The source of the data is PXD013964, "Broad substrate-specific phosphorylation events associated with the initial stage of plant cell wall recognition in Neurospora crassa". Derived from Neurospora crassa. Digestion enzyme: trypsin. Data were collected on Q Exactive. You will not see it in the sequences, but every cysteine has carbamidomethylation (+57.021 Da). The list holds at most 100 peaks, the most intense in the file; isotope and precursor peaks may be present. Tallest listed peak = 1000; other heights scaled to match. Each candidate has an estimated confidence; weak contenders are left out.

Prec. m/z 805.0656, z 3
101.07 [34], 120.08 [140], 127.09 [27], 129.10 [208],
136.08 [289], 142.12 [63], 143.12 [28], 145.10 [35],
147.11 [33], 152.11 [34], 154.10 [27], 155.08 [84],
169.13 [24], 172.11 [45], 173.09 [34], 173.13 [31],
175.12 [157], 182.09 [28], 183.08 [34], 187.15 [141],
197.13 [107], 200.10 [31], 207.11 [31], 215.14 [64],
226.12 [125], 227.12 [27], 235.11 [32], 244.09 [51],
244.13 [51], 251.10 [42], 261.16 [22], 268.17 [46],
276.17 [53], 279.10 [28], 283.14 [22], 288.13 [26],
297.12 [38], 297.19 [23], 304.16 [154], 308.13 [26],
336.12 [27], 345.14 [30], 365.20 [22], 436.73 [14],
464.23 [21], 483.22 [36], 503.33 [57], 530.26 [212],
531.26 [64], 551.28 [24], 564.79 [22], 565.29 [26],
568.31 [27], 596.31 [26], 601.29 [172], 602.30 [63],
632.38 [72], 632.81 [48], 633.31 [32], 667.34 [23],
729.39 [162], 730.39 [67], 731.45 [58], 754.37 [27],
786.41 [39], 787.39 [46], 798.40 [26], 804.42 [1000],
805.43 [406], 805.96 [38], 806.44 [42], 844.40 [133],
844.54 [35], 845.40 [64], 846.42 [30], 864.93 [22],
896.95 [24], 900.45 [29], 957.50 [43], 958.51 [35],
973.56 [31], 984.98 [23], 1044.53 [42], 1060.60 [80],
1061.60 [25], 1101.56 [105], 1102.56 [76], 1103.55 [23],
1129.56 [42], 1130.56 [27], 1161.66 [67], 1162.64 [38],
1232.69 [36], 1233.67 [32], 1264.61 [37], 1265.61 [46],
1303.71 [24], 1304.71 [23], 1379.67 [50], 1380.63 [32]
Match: LTAGDYTDGSEAATSELVESLRK (0.99)
Molecular formula: C101H165N27O41
Monoisotopic mass: 2412.1656 Da
Mass error: +3.9 ppm
Bond coverage: 14 of 22
From protein: 2-methylcitrate dehydratase (NCU00680, Q7SHX3)
Residues: 434-456
Organism: Neurospora crassa
Neutral mass: 2412.175 Da
Interpreted peaks:
136.08: imm Y
129.10: y1-H2O
187.15: a2
226.12: int AAT-H2O
197.13: b2-H2O
1060.60: y9
632.38: y5
1161.66: y10
215.14: b2
731.45: y6
503.33: y4
244.09: int AGD
244.13: int AAT
268.17: b3-H2O
1232.69: y11
844.54: y7
152.11: y2²⁺
147.11: y1
973.56: y8
345.14: int TAGD
846.42: y16²⁺
227.12: int AAT-H2O iso1
336.12: int GDY
1061.60: y9 iso1
1303.71: y12
896.95: y17²⁺
1304.71: y12 iso1